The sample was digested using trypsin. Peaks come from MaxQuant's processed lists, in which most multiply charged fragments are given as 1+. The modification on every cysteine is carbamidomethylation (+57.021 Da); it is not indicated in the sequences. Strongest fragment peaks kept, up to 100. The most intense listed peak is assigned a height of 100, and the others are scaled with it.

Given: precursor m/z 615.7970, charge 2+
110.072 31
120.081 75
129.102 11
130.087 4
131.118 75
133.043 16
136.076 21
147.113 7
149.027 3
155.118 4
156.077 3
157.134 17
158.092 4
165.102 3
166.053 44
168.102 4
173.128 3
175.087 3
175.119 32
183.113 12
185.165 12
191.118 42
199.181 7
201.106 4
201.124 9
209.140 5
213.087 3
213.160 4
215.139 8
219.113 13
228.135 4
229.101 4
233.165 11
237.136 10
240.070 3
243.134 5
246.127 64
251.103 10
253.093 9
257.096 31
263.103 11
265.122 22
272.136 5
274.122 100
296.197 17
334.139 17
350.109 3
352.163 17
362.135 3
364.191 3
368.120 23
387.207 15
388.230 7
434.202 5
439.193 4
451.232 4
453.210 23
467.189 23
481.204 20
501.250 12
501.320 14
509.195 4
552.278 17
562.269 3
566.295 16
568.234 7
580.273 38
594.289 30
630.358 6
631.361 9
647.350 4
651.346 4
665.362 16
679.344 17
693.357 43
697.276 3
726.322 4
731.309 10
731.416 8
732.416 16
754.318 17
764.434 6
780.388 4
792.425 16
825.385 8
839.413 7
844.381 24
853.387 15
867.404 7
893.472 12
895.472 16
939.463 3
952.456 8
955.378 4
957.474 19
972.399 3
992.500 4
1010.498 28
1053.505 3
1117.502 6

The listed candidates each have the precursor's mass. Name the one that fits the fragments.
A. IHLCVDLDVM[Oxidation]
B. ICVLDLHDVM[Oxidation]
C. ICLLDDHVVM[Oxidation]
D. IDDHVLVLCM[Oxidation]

ICLLDDHVVM[Oxidation], labeled C. Looking at matched b and y ions, we get 3 for A, 5 for B, 12 for C and 6 for D.

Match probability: 99%
Ions assigned: 110.072 -> imm(H); 133.043 -> imm(C(cam)); 166.053 -> y1; 201.124 -> y2-64; 246.127 -> a2; 265.122 -> y2; 274.122 -> b2; 352.163 -> DHV internal; 364.191 -> y3; 368.120 -> DDH internal; 387.207 -> b3; 434.202 -> b7^2; 451.232 -> DHVV internal; 467.189 -> DDHV internal; 481.204 -> LDDH internal; 501.250 -> y4; 552.278 -> y5-64; 731.309 -> y6; 780.388 -> y7-64; 839.413 -> a7; 844.381 -> y7; 867.404 -> b7; 893.472 -> y8-64; 939.463 -> y8-18; 957.474 -> y8; 1053.505 -> y9-64; 1117.502 -> y9